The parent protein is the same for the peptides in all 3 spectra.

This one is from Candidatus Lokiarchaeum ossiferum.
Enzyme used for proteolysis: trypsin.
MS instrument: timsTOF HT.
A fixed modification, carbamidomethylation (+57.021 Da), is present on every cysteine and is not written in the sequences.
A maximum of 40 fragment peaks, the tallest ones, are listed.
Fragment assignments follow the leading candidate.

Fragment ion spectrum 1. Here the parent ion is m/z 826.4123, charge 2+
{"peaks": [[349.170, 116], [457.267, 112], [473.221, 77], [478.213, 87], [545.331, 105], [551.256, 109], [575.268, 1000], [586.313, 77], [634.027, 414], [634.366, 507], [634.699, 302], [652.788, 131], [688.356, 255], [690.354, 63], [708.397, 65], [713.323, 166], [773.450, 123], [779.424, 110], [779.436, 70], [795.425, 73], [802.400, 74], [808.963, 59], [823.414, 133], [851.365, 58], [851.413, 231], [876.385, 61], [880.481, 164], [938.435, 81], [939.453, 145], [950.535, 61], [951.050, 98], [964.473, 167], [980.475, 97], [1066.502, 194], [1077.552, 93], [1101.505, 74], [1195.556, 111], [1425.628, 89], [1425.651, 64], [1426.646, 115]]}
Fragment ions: 349.170 y3, 478.213 y4, 575.268 y5, 688.356 y6, 851.413 y7, 1066.502 y9, 1195.556 y10, 1425.628 y12, 713.323 y12++, 457.267 b4, 586.313 b5, 964.473 b8, 1077.552 b9
Best match: IITEESQYLPESDK
Reliability: very strong, 99%

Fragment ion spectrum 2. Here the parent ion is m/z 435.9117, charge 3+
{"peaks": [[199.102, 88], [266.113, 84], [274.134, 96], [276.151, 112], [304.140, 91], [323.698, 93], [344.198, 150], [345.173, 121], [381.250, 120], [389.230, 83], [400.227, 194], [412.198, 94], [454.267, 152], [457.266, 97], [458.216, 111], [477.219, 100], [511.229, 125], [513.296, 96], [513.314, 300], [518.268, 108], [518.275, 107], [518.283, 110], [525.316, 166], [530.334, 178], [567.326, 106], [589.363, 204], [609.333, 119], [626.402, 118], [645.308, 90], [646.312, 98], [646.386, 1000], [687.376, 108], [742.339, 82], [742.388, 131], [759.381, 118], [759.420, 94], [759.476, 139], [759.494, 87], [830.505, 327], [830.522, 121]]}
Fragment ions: 589.363 y5, 646.386 y6, 323.698 y6++, 759.476 y7, 830.505 y8, 567.326 y11++, 345.173 b4, 609.333 y12-NH3++
Best match: ATTAMAIGSNIKK
Reliability: very strong, 99%

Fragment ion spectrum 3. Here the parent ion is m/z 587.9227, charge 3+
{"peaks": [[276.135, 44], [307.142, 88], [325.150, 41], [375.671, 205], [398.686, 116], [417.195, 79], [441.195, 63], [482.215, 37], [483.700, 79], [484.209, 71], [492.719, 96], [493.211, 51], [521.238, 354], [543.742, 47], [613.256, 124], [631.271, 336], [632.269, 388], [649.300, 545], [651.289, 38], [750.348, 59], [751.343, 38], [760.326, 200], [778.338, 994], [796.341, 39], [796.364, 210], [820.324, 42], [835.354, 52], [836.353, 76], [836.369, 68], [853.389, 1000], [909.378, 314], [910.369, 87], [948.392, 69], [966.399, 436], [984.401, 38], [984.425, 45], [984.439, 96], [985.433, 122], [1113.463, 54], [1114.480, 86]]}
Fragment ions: 307.142 y2, 521.238 y4, 649.300 y5, 325.150 y5++, 796.364 y6, 398.686 y6++, 853.389 y7, 984.425 y8, 492.719 y8++, 631.271 b5, 778.338 b6, 909.378 b7, 966.399 b8, 483.700 b8++, 1113.463 b9, 632.269 y5-NH3, 836.353 y7-NH3, 484.209 y8-NH3++, 1114.480 y9-NH3, 613.256 b5-H2O, 760.326 b6-H2O, 948.392 b8-H2O, 276.135 int. FQ
Best match: EERDTFMGFQDVCK
Reliability: very strong, 99%

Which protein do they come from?
Crotonobetainyl-CoA reductase (NEF87_003131, A0ABY6HW85).

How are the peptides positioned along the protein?
EERDTFMGFQDVCK (43-56), ATTAMAIGSNIKK (427-439), IITEESQYLPESDK (462-475).

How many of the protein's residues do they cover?
The coverage comes to 41 of 521 residues, or 8%.